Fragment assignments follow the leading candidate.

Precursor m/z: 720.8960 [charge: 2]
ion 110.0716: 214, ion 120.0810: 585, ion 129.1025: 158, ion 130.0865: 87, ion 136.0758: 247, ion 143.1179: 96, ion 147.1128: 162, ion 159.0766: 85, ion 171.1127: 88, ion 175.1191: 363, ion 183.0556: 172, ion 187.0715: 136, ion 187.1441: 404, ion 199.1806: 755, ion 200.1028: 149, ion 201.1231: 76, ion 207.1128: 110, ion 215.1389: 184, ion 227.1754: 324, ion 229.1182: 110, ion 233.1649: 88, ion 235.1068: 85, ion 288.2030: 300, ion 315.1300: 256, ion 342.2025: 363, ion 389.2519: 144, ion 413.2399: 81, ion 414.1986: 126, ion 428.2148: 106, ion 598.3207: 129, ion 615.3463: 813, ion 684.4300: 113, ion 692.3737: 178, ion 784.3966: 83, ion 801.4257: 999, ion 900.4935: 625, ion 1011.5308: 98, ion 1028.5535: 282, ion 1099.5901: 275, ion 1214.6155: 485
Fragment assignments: {"175.1191": "y1 +R", "288.2030": "y2 +L", "389.2519": "y3 +T", "615.3463": "y5 +PE", "801.4257": "y6 +W", "900.4935": "y7 +V", "1028.5535": "y8 +Q", "1099.5901": "y9 +A", "1214.6155": "y10 +D", "227.1754": "b2 +LL", "342.2025": "b3 +D", "413.2399": "b4 +A", "598.3207": "y5-NH3", "784.3966": "y6-NH3", "1011.5308": "y8-NH3", "199.1806": "a2", "159.0766": "internal DA-CO", "187.0715": "internal DA", "187.1441": "internal TL-CO", "200.1028": "internal AQ", "201.1231": "internal LD-CO", "215.1389": "internal TL", "229.1182": "internal LD", "315.1300": "internal DAQ", "414.1986": "internal DAQV", "428.2148": "internal LDAQ"}
Best hit: LLDAQVWPETLR, high, 99%
PTMs: none | Elemental formula: C66H105N17O19 | Mass error: +0.1 ppm | Matched intensity: 76% | Bonds covered: 9 of 11 | From protein: Protein unc-45 homolog B (LOC118274680, A0A2H1V0Z9) | Protein's organism: Spodoptera frugiperda | Neutral mass: 1439.777 Da | Order taken from the database: P8-E9

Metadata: The study's record names Spodoptera frugiperda and Trichoplusia ni. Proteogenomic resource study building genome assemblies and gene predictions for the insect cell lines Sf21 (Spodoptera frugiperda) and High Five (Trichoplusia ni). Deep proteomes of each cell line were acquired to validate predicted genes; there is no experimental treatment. Sample details: strain: Sf21; material: cells; extract: tryptic peptides, high pH reversed-phase prefractionated; method: MaxQuant Andromeda peak list, HCD FTMS. Peptides were generated by digestion with trypsin. Where isotope peaks gave a fragment's charge, it was converted to its singly charged m/z.